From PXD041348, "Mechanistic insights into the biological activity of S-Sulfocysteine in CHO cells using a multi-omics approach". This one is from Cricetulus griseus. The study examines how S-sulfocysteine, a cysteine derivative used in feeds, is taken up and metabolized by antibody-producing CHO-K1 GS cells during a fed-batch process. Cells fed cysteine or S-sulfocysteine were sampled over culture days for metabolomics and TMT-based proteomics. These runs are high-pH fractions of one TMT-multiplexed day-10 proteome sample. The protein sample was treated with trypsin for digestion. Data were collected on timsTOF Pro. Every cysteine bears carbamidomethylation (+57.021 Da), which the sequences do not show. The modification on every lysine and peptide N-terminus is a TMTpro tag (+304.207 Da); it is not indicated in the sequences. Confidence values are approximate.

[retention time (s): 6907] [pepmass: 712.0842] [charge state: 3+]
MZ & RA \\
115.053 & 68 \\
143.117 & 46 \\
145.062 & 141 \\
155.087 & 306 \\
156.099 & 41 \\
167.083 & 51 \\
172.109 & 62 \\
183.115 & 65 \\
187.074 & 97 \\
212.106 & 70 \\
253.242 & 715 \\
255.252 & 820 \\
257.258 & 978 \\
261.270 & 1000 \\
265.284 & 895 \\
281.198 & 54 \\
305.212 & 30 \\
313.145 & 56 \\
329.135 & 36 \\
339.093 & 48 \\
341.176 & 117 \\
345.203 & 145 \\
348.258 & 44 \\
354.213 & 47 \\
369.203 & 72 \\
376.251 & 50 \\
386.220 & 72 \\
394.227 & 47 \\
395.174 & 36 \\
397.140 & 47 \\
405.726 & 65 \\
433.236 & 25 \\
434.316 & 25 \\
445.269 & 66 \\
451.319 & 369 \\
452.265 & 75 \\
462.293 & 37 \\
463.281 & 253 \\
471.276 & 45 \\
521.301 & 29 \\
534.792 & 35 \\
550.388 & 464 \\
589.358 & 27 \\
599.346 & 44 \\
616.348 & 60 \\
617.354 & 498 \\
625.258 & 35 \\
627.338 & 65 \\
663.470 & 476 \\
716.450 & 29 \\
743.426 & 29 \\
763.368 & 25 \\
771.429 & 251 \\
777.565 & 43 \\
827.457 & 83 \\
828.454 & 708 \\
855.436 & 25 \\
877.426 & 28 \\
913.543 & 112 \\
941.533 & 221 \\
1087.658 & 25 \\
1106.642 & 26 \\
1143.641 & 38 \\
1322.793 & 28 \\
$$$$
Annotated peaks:
y_1 +K: 451.319
y_2 +V: 550.388
y_3 +L: 663.470
b_1 +A: 376.251
b_2 +S: 463.281
b_4 +PG: 617.354
b_6 +PG: 771.429
b_7 +G: 828.454
b_8 +L: 941.533
b_2-H2O: 445.269
b_4-H2O: 599.346
a_1: 348.258
a_4: 589.358
a_8: 913.543
whole tag: 305.212
Proposed sequence: ASPGPGGLSGGESLLVK
Confidence: 99%
Formula: C82[13C]14H162N20[15N]4O29 | Error: +0.8 ppm | Share of listed intensity explained: 34% | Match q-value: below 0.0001